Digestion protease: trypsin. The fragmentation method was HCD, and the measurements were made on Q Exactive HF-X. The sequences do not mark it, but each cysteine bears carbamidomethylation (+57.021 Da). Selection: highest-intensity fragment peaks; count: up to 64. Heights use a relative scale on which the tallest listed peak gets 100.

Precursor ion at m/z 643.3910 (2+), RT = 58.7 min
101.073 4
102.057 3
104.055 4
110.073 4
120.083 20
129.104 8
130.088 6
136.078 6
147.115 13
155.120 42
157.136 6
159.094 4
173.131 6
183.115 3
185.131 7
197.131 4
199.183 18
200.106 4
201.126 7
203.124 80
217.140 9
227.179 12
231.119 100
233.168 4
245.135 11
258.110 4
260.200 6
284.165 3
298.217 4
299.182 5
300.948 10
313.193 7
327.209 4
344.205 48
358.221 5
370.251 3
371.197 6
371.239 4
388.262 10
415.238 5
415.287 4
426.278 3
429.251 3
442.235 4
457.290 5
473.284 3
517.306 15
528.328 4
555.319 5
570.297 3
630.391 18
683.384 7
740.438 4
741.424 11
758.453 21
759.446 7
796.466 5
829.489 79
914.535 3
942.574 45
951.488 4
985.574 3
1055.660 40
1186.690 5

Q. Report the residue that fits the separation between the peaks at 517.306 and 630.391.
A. A gap of 113.085 fits leucine or isoleucine (L/I), residue mass 113.084.

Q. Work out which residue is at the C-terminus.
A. Lysine, symbol K.

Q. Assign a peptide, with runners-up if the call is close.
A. VMLLAQLEQIK
Assignment confidence: very high
Also possible: none found

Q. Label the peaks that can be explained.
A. immonium Q (101.073) | immonium E (102.057) | immonium M (104.055) | y1-H2O (129.104) | y1-NH3 (130.088) | y1 (147.115) | LA-CO internal (157.136) | LA internal (185.131) | LL-CO internal (199.183) | AQ internal (200.106) | a2 (203.124) | ML-CO internal (217.140) | LL internal (227.179) | b2 (231.119) | ML internal (245.135) | EQ internal (258.110) | y2 (260.200) | LLA internal (298.217) | LAQ internal (313.193) | b3 (344.205) | MLL internal (358.221) | y3-H2O (370.251) | QLE internal (371.197) | y3 (388.262) | LLAQ internal (426.278) | AQLE internal (442.235) | b4 (457.290) | y4 (517.306) | b5 (528.328) | y5 (630.391) | y6-H2O (740.438) | y6-NH3 (741.424) | y6 (758.453) | y7 (829.489) | y8 (942.574) | y9 (1055.660)

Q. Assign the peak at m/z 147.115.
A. Peak at m/z 147.115, assigned y1: the last residue (K), charge 1+.

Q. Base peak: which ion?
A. The signal at m/z 231.119 corresponds to b2, namely the first 2 residues (VM), charge 1+.

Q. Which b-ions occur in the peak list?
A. b2, b3, b4 and b5.